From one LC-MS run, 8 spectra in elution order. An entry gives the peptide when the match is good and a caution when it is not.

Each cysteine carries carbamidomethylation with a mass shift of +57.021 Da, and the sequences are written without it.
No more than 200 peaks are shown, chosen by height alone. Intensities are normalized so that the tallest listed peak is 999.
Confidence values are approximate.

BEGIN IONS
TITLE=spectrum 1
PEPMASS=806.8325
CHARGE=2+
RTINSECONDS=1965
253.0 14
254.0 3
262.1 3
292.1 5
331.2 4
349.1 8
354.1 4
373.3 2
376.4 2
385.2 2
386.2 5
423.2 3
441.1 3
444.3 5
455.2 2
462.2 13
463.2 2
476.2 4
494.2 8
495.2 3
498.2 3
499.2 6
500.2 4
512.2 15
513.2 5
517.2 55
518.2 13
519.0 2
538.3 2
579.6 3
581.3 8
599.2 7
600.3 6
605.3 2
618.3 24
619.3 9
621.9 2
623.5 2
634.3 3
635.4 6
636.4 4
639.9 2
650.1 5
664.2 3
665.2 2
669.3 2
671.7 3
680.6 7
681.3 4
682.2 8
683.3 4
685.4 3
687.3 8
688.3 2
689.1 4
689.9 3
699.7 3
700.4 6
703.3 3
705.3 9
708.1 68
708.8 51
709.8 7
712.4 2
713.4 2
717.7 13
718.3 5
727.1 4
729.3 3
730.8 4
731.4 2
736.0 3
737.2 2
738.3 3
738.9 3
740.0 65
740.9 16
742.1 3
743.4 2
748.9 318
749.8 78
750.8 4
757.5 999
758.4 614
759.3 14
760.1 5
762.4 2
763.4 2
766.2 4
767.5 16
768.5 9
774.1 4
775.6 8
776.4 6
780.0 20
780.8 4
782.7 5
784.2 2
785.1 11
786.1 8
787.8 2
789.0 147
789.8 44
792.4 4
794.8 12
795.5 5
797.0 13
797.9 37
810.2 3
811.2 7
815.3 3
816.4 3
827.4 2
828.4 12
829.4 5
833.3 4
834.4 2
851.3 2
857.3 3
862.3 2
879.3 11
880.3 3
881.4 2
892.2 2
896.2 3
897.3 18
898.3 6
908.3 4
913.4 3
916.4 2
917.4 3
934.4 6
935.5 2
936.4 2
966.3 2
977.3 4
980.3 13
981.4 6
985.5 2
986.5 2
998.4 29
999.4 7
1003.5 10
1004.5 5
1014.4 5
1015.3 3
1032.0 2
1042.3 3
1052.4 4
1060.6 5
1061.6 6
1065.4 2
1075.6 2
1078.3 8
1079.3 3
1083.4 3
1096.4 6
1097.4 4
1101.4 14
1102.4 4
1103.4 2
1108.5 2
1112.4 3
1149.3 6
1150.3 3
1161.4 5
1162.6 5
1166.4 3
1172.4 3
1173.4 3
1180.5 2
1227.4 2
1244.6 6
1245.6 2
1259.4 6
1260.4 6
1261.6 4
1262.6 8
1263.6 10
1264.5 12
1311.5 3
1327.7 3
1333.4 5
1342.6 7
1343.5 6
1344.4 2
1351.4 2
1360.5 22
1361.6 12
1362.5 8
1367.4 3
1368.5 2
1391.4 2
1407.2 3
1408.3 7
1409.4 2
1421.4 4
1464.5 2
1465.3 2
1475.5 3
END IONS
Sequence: HDTSASTQS[Phospho]TPASSR (likely) / HDTSASTQST[Phospho]PASSR (long shot)
Localization is not certain.
Fragment ions (first sequence): 517.2 -> y5 | 518.2 -> y5 iso1 | 618.3 -> y6 | 619.3 -> y6 iso1 | 757.5 -> p-98^2 | 797.9 -> p-18^2 | 998.4 -> b10-98 | 999.4 -> b10-98 iso1 | 1360.5 -> y13 | 1361.6 -> y13 iso1

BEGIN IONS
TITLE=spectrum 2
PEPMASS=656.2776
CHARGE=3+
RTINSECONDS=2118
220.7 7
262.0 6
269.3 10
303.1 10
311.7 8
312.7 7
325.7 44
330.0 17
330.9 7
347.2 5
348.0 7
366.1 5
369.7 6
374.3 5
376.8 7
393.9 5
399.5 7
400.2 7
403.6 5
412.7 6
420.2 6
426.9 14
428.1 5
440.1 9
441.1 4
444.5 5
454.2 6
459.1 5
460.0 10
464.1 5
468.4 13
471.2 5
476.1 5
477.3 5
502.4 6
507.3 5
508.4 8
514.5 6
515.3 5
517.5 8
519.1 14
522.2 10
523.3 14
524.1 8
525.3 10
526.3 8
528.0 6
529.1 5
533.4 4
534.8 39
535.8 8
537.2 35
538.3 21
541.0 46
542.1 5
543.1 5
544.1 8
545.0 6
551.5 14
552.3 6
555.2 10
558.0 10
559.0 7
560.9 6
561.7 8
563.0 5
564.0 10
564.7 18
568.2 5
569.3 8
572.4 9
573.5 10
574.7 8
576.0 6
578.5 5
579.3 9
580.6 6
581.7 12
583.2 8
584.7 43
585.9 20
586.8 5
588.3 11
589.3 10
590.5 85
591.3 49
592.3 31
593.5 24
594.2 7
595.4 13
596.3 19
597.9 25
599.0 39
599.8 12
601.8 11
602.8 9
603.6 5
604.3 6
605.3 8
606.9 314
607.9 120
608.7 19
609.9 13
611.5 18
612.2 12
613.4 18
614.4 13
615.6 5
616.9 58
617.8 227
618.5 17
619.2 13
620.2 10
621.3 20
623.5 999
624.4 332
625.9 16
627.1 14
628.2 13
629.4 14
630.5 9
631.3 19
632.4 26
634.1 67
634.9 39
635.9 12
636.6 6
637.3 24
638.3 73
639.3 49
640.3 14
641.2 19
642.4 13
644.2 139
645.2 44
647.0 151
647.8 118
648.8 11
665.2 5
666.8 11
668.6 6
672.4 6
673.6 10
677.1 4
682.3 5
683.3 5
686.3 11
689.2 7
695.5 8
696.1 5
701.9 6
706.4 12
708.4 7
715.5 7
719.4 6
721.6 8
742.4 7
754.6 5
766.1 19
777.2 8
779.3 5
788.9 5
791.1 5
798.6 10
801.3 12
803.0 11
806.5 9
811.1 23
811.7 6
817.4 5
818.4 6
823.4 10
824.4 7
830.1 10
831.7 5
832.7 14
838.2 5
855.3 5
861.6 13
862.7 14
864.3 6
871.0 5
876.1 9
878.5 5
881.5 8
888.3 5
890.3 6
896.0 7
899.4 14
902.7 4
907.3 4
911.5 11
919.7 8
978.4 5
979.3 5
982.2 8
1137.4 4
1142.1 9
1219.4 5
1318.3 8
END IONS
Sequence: GSS[Phospho]DGRGSDSESDLPHRK (toss-up) / GSSDGRGS[Phospho]DSESDLPHRK (long shot) / GS[Phospho]SDGRGSDSESDLPHRK (long shot)
Localization is not certain.
Fragment ions (first sequence): 325.7 -> y5^2 | 534.8 -> y9^2 | 537.2 -> y4 | 623.5 -> p-98^3 | 632.4 -> y5-18 | 637.3 -> y17^3

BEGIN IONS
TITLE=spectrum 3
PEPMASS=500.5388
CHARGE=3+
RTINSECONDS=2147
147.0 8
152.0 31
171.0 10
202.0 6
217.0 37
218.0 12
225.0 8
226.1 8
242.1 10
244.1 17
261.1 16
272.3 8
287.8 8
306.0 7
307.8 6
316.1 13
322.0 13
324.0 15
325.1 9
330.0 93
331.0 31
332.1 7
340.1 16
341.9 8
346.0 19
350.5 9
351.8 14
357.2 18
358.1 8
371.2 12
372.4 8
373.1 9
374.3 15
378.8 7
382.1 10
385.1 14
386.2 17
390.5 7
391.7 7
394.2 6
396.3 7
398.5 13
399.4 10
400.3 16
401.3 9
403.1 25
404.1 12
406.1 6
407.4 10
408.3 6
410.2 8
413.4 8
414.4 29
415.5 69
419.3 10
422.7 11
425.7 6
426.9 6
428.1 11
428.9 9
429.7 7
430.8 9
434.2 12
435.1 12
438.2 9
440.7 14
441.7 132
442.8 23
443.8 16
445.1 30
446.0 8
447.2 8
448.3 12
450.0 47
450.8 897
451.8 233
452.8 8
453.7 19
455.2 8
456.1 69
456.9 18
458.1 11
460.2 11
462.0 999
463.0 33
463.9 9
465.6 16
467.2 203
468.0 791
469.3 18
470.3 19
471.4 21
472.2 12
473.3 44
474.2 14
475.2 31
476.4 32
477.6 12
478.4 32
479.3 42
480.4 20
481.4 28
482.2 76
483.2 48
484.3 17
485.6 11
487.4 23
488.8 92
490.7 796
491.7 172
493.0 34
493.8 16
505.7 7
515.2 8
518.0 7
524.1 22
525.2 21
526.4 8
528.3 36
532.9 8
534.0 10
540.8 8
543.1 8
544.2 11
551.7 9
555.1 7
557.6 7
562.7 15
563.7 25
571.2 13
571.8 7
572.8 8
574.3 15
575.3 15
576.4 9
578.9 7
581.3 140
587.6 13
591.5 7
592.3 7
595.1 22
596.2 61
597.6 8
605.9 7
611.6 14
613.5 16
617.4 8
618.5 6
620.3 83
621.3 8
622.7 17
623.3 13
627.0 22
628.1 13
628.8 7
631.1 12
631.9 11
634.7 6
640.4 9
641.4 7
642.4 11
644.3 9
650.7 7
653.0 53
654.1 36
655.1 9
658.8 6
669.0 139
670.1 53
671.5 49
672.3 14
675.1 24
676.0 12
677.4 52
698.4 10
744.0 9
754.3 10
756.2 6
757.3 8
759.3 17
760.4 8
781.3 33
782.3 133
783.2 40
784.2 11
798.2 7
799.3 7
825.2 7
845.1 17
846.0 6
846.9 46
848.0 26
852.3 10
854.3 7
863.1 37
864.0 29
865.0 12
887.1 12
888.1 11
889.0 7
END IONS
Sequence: HMQM[Oxidation]SS[Phospho]QEALNK (near certain)
Chemical formula: C56H95N18O24PS2; Theoretical neutral mass: 1498.5946 Da; Error: +0.0 ppm; Matched intensity: 12%
Fragment ions: 468.0 -> p-98^3 | 528.3 -> b8^2 | 563.7 -> b9^2 | 620.3 -> b10^2 | 677.4 -> b11^2

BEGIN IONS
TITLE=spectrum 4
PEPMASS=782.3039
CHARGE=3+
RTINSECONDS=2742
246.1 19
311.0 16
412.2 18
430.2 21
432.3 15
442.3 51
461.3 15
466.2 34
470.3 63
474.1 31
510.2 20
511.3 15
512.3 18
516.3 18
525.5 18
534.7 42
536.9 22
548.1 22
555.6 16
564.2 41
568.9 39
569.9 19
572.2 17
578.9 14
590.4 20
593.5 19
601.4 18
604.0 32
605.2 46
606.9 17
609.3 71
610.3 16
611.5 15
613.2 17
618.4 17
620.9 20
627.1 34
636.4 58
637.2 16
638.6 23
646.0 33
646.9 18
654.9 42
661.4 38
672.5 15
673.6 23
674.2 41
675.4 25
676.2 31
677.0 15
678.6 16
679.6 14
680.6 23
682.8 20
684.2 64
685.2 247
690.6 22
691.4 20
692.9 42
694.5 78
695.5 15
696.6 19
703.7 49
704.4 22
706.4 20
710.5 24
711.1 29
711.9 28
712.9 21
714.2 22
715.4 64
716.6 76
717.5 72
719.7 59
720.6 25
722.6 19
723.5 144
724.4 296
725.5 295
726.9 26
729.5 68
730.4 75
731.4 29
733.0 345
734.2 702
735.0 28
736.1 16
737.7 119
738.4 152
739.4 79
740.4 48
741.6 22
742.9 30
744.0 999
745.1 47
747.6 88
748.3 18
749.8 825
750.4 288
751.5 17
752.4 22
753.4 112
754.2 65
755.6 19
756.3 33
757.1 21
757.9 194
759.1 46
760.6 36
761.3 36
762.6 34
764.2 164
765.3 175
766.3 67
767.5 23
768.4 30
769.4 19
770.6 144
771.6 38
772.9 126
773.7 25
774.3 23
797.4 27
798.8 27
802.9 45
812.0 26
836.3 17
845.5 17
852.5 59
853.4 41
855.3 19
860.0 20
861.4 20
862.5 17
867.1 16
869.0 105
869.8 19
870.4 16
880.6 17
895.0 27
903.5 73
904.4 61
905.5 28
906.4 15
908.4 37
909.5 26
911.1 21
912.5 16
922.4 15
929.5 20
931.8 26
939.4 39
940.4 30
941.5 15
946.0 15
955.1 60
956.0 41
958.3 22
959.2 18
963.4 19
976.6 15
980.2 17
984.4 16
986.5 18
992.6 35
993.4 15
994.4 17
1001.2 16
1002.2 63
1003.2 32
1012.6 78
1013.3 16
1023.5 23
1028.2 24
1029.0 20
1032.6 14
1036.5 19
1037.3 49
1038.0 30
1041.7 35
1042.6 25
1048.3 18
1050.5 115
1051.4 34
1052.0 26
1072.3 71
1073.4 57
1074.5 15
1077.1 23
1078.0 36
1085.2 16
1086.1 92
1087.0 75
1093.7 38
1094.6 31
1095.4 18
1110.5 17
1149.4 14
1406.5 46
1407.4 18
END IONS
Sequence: RASYDSVEDS[Phospho]SESENS[Phospho]PVAR (toss-up) / RASYDSVEDSS[Phospho]ESENS[Phospho]PVAR (long shot) / RAS[Phospho]YDSVEDSSESENS[Phospho]PVAR (long shot) / RASYDS[Phospho]VEDSSESENS[Phospho]PVAR (long shot)
Localization is not certain.
Fragment ions (first sequence): 442.3 -> y4 | 609.3 -> y5 | 610.3 -> y5 iso1 | 654.9 -> b12-98^2 | 723.5 -> y6 | 738.4 -> b13-18^2 | 747.6 -> b13^2 | 749.8 -> p-98^3 | 869.0 -> b15^2 | 903.5 -> b16-98^2 | 908.4 -> b8 | 909.5 -> b8 iso1 | 939.4 -> y8 | 1023.5 -> b9 | 1050.5 -> b18^2 or y18-18^2 | 1086.1 -> b19^2 or y19-18^2 | 1406.5 -> b12 | 1407.4 -> b12 iso1

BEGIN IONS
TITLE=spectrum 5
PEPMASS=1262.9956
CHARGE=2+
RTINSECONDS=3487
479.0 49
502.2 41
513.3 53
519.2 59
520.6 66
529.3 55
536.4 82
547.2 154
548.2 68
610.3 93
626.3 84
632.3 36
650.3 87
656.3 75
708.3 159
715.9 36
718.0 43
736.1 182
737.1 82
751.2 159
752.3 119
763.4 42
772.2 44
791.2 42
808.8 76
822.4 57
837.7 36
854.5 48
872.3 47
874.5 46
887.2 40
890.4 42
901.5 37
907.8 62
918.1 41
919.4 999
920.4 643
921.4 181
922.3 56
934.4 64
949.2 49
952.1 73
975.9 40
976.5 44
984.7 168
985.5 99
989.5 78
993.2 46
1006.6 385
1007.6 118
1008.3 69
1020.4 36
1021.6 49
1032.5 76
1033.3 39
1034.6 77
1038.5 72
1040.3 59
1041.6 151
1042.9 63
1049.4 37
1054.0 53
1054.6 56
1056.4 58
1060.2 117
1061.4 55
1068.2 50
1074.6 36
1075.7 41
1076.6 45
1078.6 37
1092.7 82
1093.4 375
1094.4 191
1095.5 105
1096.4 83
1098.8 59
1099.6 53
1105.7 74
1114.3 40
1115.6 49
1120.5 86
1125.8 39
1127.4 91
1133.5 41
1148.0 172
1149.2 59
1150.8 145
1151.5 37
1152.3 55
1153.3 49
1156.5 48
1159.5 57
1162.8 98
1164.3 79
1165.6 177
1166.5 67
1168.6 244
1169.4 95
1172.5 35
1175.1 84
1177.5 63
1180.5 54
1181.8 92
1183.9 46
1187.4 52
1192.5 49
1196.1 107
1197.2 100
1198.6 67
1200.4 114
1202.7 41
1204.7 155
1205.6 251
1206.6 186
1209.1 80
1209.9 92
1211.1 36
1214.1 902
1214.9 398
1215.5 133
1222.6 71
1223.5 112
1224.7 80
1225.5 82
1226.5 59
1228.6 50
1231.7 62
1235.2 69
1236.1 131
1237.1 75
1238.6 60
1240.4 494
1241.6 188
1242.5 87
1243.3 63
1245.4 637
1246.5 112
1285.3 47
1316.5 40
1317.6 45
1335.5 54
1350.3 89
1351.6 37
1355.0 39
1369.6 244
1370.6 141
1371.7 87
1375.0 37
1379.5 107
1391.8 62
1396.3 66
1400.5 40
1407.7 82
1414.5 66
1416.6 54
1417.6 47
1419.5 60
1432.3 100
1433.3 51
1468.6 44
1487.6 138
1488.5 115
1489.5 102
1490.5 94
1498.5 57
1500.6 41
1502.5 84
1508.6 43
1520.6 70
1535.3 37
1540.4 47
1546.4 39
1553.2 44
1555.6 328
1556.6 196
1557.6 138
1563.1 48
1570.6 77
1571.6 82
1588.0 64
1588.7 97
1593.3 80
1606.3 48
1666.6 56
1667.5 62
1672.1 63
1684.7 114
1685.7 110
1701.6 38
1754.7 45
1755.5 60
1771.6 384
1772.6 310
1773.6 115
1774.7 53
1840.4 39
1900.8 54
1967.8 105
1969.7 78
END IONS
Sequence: ETCS[Phospho]PVSEGEEFSSPATNTCGAK (very likely)
Chemical formula: C98H154N27O45PS2; Theoretical neutral mass: 2523.9771 Da; Error: -0.2 ppm; Matched intensity: 38%
Fragment ions: 547.2 -> y11^2 | 650.3 -> y6 | 736.1 -> b6-18 | 737.1 -> b6-18 iso1 | 751.2 -> y7 | 822.4 -> y8 | 872.3 -> b8-98 | 919.4 -> y9 | 920.4 -> y9 iso1 | 1006.6 -> y10 | 1007.6 -> y10 iso1 | 1093.4 -> y11 | 1094.4 -> y11 iso1 | 1148.0 -> y21^2 | 1187.4 -> b11-98 | 1214.1 -> p-98^2 | 1240.4 -> y12 | 1241.6 -> y12 iso1 | 1285.3 -> b11 | 1369.6 -> y13 | 1370.6 -> y13 iso1 | 1414.5 -> b12-18 | 1432.3 -> b12 | 1433.3 -> b12 iso1 | 1498.5 -> y14 | 1508.6 -> b14-98 | 1555.6 -> y15 | 1556.6 -> y15 iso1 | 1666.6 -> y16-18 | 1684.7 -> y16 | 1685.7 -> y16 iso1 | 1754.7 -> y17-17 | 1755.5 -> y17-17 iso1 | 1771.6 -> y17 | 1772.6 -> y17 iso1 | 1967.8 -> y19

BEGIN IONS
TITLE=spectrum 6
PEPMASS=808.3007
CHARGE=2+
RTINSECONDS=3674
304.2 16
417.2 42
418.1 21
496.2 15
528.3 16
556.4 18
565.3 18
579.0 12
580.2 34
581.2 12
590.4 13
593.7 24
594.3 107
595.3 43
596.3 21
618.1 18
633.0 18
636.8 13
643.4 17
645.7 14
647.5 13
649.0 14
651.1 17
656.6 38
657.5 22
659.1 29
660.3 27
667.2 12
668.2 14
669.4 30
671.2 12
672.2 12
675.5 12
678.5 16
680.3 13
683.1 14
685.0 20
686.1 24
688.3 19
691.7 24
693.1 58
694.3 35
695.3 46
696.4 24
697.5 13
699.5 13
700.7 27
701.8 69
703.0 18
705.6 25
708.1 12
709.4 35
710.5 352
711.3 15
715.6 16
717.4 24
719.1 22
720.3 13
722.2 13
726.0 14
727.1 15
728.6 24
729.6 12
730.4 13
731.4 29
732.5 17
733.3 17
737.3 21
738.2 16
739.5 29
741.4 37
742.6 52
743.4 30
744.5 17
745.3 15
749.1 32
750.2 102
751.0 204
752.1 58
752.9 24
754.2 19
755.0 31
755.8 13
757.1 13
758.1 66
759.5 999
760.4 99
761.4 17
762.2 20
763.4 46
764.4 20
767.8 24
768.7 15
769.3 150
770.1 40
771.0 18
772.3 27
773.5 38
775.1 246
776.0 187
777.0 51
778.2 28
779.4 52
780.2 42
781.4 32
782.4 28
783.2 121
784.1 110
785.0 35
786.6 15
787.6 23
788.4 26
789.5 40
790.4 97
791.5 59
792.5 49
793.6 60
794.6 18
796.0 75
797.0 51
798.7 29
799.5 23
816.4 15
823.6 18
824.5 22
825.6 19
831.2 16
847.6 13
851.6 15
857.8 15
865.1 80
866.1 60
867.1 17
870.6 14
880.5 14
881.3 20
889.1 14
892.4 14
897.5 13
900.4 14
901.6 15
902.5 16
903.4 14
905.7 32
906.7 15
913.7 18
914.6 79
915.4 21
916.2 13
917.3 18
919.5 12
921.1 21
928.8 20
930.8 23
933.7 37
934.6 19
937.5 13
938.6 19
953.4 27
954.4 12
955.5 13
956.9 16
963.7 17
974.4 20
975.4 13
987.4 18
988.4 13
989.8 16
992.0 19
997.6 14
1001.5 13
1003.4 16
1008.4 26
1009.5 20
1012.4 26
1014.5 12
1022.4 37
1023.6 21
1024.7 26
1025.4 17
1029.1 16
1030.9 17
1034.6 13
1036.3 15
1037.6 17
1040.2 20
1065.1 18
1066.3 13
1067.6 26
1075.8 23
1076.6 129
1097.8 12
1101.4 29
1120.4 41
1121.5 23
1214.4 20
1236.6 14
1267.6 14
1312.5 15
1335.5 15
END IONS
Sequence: NS[Phospho]TLS[Phospho]EEDYIER (toss-up) / NST[Phospho]LS[Phospho]EEDYIER (toss-up) / NS[Phospho]T[Phospho]LSEEDYIER (long shot)
Localization is not certain.
Fragment ions (first sequence): 417.2 -> y3 | 580.2 -> y4 | 581.2 -> y4 iso1 | 695.3 -> y5 | 696.4 -> y5 iso1 | 759.5 -> p-98^2 | 775.1 -> b6-17 | 824.5 -> y6 | 953.4 -> y7 | 954.4 -> y7 iso1 | 1022.4 -> y8-98 | 1023.6 -> y8-98 iso1 | 1101.4 -> b9-98 | 1120.4 -> y8 | 1121.5 -> y8 iso1 | 1214.4 -> b10-98

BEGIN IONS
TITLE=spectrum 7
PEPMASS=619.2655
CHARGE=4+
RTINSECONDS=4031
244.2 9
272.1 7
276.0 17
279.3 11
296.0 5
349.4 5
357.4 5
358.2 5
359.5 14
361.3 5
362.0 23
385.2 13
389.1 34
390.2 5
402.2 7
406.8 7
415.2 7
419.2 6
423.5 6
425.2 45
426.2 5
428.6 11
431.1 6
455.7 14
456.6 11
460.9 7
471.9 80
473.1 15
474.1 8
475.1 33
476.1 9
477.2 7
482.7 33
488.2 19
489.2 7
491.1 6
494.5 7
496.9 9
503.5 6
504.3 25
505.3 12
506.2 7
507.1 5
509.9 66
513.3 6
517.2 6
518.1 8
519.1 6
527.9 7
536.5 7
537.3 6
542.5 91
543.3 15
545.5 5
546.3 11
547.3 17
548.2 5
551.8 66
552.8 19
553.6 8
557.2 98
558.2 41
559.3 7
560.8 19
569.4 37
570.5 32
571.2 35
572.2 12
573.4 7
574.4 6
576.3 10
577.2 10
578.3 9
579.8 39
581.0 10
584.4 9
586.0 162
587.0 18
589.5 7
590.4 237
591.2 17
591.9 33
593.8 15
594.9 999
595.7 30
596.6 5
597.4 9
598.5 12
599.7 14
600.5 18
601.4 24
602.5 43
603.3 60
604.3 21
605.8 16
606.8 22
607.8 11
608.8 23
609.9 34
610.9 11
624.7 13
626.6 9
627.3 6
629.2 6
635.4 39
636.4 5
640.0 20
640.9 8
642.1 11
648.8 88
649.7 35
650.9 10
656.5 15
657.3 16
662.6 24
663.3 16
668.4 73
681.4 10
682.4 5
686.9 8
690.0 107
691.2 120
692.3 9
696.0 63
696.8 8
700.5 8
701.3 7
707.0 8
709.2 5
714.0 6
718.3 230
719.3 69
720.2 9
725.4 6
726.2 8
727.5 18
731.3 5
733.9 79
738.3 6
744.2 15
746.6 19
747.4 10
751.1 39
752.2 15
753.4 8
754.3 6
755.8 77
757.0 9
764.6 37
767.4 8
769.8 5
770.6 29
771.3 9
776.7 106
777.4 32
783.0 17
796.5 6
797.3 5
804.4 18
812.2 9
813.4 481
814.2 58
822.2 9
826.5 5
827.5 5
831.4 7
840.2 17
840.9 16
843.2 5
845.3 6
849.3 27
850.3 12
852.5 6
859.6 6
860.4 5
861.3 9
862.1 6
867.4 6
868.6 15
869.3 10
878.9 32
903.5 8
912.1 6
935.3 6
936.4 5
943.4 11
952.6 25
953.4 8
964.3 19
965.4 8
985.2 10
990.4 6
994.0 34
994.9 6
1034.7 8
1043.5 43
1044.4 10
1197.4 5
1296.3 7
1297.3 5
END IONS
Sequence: RESVVS[Phospho]GDDRAEEDMDDVLEK (very likely) / RES[Phospho]VVSGDDRAEEDMDDVLEK (long shot)
Localization is not certain.
Chemical formula: C95H157N28O45PS; Theoretical neutral mass: 2473.0316 Da; Error: +0.5 ppm; Matched intensity: 46%
Fragment ions (first sequence): 389.1 -> y3 | 390.2 -> y3 iso1 | 425.2 -> y7^2 | 482.7 -> y8^2 | 542.5 -> b10-98^2 or b14^3 | 571.2 -> b5 | 572.2 -> b5 iso1 | 594.9 -> p-98^4 | 603.3 -> y5 | 604.3 -> y5 iso1 | 690.0 -> b18-18^3 | 691.2 -> b12^2 | 718.3 -> y6 | 719.3 -> y6 iso1 | 755.8 -> b13^2 | 764.6 -> b14-98^2 | 776.7 -> b20^3 | 813.4 -> b14^2 | 849.3 -> y7 | 850.3 -> y7 iso1 | 878.9 -> b15^2 | 1043.5 -> b18^2

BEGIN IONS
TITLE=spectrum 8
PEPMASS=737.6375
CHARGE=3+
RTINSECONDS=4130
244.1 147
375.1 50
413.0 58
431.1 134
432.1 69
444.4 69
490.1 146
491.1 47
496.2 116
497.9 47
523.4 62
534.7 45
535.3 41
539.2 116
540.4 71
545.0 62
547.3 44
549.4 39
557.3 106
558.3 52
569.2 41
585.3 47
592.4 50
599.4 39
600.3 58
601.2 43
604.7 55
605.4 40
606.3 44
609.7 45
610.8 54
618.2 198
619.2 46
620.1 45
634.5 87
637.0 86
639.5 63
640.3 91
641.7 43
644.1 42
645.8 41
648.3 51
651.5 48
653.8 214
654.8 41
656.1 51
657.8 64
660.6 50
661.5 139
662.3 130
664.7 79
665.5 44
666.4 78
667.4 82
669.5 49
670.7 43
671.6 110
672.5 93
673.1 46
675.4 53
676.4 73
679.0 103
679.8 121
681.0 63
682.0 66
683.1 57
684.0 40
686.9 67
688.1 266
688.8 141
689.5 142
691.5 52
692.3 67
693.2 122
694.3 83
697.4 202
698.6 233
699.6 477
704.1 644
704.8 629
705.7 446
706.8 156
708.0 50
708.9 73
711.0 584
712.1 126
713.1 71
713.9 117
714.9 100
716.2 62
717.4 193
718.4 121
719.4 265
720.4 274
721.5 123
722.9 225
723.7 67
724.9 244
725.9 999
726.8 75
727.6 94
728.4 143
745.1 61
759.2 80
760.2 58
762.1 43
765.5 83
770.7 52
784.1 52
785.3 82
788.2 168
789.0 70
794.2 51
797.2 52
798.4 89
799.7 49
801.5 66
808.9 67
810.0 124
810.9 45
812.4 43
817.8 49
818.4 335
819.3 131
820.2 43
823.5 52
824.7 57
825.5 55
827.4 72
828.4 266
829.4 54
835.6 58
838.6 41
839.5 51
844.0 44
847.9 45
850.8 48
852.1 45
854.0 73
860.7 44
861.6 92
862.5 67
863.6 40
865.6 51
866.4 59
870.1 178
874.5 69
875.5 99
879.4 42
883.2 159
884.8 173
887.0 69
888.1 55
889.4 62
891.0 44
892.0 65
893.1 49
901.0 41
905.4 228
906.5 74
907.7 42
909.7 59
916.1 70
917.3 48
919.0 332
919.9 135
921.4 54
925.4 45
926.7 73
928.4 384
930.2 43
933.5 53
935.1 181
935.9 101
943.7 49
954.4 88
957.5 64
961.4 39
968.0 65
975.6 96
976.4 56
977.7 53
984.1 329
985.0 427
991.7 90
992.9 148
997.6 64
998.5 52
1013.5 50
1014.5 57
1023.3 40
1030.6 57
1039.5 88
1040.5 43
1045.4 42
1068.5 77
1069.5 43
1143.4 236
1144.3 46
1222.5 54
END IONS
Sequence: SVAS[Phospho]NQSEMEYSSLQDMPK (toss-up) / S[Phospho]VASNQSEMEYSSLQDMPK (long shot) / SVASNQS[Phospho]EMEYSSLQDMPK (long shot)
Localization is not certain.
Fragment ions (first sequence): 244.1 -> y2 | 375.1 -> y3 | 490.1 -> y4 | 491.1 -> y4 iso1 | 539.2 -> b5 | 618.2 -> y5 | 619.2 -> y5 iso1 | 653.8 -> b11^2 | 667.4 -> b6 | 697.4 -> b12^2 | 785.3 -> b8-98 | 818.4 -> y7 | 819.3 -> y7 iso1 | 861.6 -> b15^2 | 870.1 -> b16-98^2 | 883.2 -> b8 | 905.4 -> y8 | 906.5 -> y8 iso1 | 919.0 -> b16^2 | 928.4 -> y16-98^2 | 984.1 -> b18-98^2 or b17^2 | 1068.5 -> y9 | 1069.5 -> y9 iso1 | 1143.4 -> b10 | 1144.3 -> b10 iso1

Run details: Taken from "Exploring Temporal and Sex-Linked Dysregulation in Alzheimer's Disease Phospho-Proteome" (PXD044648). Sample: Mus musculus. Sample details: material: hippocampus; time: 9 months of age; extract: TiO2-enriched phosphopeptides. Proteolysis was carried out with trypsin. Spectra were recorded on LTQ Orbitrap Elite using CID fragmentation. MS2 resolution: low (0.5 m/z tolerance).